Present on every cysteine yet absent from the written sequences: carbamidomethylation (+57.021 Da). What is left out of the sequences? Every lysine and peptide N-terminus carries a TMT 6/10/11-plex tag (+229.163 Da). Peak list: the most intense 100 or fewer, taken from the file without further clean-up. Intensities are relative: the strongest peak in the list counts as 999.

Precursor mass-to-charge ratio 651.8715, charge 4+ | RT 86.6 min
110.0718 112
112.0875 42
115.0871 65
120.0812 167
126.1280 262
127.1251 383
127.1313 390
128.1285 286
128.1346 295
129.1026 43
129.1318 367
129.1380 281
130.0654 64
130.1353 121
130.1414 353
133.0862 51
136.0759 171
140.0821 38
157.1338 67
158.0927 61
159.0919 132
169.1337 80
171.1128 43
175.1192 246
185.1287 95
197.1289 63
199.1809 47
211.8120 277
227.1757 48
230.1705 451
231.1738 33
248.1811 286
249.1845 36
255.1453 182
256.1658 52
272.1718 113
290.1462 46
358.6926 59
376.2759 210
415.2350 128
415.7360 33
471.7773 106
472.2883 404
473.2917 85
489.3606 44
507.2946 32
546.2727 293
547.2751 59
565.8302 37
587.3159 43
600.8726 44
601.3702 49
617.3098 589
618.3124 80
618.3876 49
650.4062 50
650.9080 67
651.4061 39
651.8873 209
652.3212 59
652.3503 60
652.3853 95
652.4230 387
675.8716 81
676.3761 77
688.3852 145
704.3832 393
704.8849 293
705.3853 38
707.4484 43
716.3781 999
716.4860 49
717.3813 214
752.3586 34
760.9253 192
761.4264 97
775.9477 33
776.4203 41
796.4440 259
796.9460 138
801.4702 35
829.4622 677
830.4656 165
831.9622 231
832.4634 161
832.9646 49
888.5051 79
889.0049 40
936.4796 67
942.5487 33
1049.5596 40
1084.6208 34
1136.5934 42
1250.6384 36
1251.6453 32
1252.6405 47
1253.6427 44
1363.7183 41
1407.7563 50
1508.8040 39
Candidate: NSDAVLLAAIGGYKWDSLPR [99%]
Modifications: only the fixed ones | Elemental formula: C113[13C]8H192N28[15N]2O33 | Calculated monoisotopic mass: 2603.4477 Da | Precursor error: +3.5 ppm | Bonds covered: 14 of 19 | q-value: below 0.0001 | Protein match: 3-isopropylmalate dehydrogenase (leuB, Q31N34) | Residues: 67-86 | Protein's organism: Synechococcus elongatus | Measured neutral mass: 2603.457 Da
Fragment matches: 112.0875 (imm(R-NH3)); 126.1280 (reporter); 127.1251 (reporter); 127.1313 (reporter); 128.1285 (reporter); 128.1346 (reporter); 129.1318 (reporter); 129.1380 (reporter); 130.1353 (reporter); 130.1414 (reporter); 136.0759 (imm(Y)); 157.1338 (internal LA-CO); 158.0927 (y1-NH3); 159.0919 (imm(W)); 171.1128 (internal AV); 175.1192 (y1); 185.1287 (internal LA); 199.1809 (internal LL-CO); 227.1757 (internal LL); 230.1705 (tag ion); 231.1738 (tag ion isotope); 255.1453 (y2-NH3); 256.1658 (internal LAA); 272.1718 (y2); 472.2883 (y4); 473.2917 (y4 isotope); 546.2727 (b3); 547.2751 (b3 isotope); 565.8302 (y7++); 587.3159 (y5); 617.3098 (b4); 618.3124 (b4 isotope); 675.8716 (y9++); 676.3761 (y9++ isotope); 688.3852 (a5); 704.3832 (y10++); 704.8849 (y10++ isotope); 705.3853 (y10++ 2nd isotope); 716.3781 (b5); 717.3813 (b5 isotope); 760.9253 (y11++); 761.4264 (y11++ isotope); 796.4440 (y12++); 796.9460 (y12++ isotope); 801.4702 (a6); 829.4622 (b6); 830.4656 (b6 isotope); 831.9622 (y13++); 832.4634 (y13++ isotope); 832.9646 (y13++ 2nd isotope); 888.5051 (y14++); 889.0049 (y14++ isotope); 942.5487 (b7); 1084.6208 (b9); 1407.7563 (y10)

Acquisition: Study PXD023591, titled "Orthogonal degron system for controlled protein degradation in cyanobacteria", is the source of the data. Taxonomy: Synechococcus elongatus PCC 7942 = FACHB-805. Acetone precipitation, TFE-assisted reduction/alkylation, trypsin/LysC digestion, C18 StageTip cleanup, TMT labelling and pooling; nanoLC C18 125-min gradient on Q Exactive HF-X, top-15 HCD DDA. Conditions of this sample: strain: PCC 7942; method: TMT labelling, nanoLC-MS/MS Q Exactive HF-X, HCD DDA; mixed conditions: uninduced, 2 h induced, 4 h induced degron system (3 replicates each). The proteins had been digested by trypsin.